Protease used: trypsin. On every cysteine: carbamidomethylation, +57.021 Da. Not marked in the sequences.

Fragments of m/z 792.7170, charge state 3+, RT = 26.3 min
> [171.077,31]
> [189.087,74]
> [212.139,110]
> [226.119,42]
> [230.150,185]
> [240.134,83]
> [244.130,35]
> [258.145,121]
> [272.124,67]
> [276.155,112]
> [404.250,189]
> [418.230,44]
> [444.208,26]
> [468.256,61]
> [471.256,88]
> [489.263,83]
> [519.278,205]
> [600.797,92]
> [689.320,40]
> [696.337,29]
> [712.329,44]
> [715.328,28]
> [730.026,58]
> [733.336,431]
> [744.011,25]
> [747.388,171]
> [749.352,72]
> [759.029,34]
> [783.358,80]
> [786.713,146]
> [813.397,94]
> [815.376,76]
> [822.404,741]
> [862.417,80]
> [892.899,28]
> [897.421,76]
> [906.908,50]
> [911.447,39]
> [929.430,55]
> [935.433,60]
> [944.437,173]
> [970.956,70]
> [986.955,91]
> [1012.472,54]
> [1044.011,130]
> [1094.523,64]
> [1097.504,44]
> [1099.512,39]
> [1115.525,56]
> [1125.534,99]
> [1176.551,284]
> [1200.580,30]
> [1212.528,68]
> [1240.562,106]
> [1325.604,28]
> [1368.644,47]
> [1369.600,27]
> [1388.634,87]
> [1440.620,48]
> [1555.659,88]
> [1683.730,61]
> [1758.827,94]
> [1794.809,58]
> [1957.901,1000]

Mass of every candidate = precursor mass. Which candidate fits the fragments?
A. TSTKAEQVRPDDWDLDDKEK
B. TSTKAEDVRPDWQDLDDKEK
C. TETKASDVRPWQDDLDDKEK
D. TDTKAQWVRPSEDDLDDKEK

B, sequence TSTKAEDVRPDWQDLDDKEK. For the b and y ions, the match counts are 16 for A, 22 for B, 13 for C and 9 for D.

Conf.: 0.99
Interpreted peaks:
| m/z | ion |
|---|---|
| 171.077 | b2-H2O |
| 189.087 | b2 |
| 212.139 | TK-H2O internal |
| 230.150 | TK internal |
| 244.130 | DK internal |
| 258.145 | y2-H2O |
| 272.124 | b3-H2O |
| 276.155 | y2 |
| 404.250 | y3 |
| 418.230 | b4 |
| 444.208 | KAED internal |
| 468.256 | DVRP internal |
| 471.256 | b5-H2O |
| 489.263 | b5 |
| 519.278 | y4 |
| 600.797 | b11²⁺ |
| 696.337 | y17³⁺ |
| 715.328 | b7-H2O |
| 730.026 | y18³⁺ |
| 733.336 | b7 |
| 747.388 | y6 |
| 749.352 | b13-NH3²⁺ |
| 759.029 | y19³⁺ |
| 786.713 | precursor-H2O³⁺ |
| 813.397 | y13-H2O²⁺ |
| 815.376 | b14²⁺ |
| 822.404 | y13²⁺ |
| 862.417 | y7 |
| 929.430 | b16²⁺ |
| 935.433 | y15-H2O²⁺ |
| 944.437 | y15²⁺ |
| 970.956 | y16-H2O²⁺ |
| 986.955 | b17²⁺ |
| 1044.011 | y17²⁺ |
| 1094.523 | y18²⁺ |
| 1115.525 | b19²⁺ |
| 1176.551 | y9 |
| 1200.580 | b11 |
| 1368.644 | b12-H2O |
| 1388.634 | y11 |
| 1758.827 | y14 |